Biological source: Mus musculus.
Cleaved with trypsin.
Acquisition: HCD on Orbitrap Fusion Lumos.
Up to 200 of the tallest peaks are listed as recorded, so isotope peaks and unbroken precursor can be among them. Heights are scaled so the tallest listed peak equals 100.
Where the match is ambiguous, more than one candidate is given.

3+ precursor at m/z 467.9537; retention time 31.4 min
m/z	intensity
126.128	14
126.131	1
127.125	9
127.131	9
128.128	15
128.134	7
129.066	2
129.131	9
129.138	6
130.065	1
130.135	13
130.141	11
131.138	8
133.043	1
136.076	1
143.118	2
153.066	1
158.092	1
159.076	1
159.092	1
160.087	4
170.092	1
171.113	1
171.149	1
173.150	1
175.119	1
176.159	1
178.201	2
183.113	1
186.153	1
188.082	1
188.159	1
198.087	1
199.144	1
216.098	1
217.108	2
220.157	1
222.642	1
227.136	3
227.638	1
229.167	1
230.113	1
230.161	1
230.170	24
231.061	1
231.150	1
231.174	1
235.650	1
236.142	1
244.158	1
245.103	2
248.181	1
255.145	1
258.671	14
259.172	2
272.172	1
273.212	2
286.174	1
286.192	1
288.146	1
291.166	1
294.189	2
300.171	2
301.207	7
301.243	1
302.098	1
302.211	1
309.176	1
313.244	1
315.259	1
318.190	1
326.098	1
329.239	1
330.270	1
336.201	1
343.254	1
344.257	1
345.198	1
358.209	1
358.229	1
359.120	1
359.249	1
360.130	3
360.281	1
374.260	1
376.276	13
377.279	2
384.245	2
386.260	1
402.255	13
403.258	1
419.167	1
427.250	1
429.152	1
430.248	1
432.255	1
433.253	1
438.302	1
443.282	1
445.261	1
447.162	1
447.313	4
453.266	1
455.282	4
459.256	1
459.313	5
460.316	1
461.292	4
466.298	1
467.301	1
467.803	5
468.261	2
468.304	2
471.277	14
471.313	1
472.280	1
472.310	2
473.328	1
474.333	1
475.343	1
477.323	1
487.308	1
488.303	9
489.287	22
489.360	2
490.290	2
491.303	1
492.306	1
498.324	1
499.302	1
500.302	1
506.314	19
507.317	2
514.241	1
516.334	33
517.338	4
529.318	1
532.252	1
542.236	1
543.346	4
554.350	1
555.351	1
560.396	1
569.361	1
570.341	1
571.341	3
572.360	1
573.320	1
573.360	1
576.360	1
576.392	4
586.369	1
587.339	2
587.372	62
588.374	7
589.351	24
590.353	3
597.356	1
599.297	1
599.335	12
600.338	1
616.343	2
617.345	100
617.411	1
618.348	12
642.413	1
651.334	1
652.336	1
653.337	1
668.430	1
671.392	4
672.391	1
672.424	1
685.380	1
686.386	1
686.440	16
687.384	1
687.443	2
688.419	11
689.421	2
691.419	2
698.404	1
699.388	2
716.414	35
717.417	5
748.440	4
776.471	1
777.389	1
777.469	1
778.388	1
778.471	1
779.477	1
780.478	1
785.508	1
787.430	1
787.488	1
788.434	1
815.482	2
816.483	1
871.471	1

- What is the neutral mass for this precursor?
  1400.839 Da, i.e. (m/z − 1.00728) × 3.

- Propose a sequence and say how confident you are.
  #1 (tmt)-GSPQNLVTK(tmt): 90%

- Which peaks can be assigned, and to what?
  376.276 (y1 +K(tmt)), 477.323 (y2 +T), 576.392 (y3 +V), 471.277 (b3 +(tmt)-GSP), 599.335 (b4 +Q), 359.249 (y1-NH3), 459.313 (y2-H2O), 230.161 (y2-H2O^2), 785.508 (y5-H2O), 453.266 (b3-H2O), 443.282 (a3), 571.341 (a4), 230.170 (intact tag), 126.128 (reporter ion), 126.131 (reporter ion), 127.125 (reporter ion), 127.131 (reporter ion), 128.128 (reporter ion), 128.134 (reporter ion), 129.131 (reporter ion), 129.138 (reporter ion), 130.135 (reporter ion), 130.141 (reporter ion), 131.138 (reporter ion), 231.174 (intact tag 13C), 377.279 (y1 13C), 460.316 (y2-H2O 13C), 472.280 (b3 13C), 600.338 (b4 13C)

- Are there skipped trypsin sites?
  Zero missed sites.

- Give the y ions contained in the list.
  y1, y2 and y3.

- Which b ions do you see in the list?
  b3 and b4.

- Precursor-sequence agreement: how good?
  The expected m/z is 467.9537, making the error 0.0 ppm.